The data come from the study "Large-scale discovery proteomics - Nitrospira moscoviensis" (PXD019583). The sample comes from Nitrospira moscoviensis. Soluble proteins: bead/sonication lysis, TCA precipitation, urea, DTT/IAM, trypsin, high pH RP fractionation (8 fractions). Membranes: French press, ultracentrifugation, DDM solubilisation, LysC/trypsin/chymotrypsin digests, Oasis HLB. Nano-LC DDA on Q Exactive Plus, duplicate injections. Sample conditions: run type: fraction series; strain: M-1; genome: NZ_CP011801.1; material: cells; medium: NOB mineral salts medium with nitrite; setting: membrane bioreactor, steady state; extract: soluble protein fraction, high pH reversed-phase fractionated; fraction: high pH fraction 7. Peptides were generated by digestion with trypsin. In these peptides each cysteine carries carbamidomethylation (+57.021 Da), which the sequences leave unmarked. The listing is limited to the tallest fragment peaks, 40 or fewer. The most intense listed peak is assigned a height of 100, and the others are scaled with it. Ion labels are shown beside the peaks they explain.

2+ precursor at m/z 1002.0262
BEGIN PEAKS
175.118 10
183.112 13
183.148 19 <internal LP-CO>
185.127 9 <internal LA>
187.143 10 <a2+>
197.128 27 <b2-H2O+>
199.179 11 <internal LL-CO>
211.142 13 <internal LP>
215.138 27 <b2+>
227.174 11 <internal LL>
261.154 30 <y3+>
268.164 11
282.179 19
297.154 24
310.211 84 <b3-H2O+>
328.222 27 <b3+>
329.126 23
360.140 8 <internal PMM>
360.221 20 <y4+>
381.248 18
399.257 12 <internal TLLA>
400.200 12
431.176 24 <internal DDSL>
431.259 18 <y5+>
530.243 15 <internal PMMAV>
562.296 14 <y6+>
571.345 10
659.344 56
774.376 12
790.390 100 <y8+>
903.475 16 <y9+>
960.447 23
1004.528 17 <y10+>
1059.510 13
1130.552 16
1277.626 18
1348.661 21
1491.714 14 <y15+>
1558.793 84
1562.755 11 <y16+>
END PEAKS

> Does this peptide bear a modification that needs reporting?
Modifications to report: none.

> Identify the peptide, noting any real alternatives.
#1 LTLLAGDDSLTLPMMAVGGK - 0.99
Probable co-eluting peptide: AGMSVPIAFAVWDGANIER, 2+, precursor 1002.50. Ions: y1+ 175.118; y6+ 659.344; y7+ 774.376; y8+ 960.447; y9+ 1059.510; y10+ 1130.552; y11+ 1277.626; y12+ 1348.661; y14+ 1558.793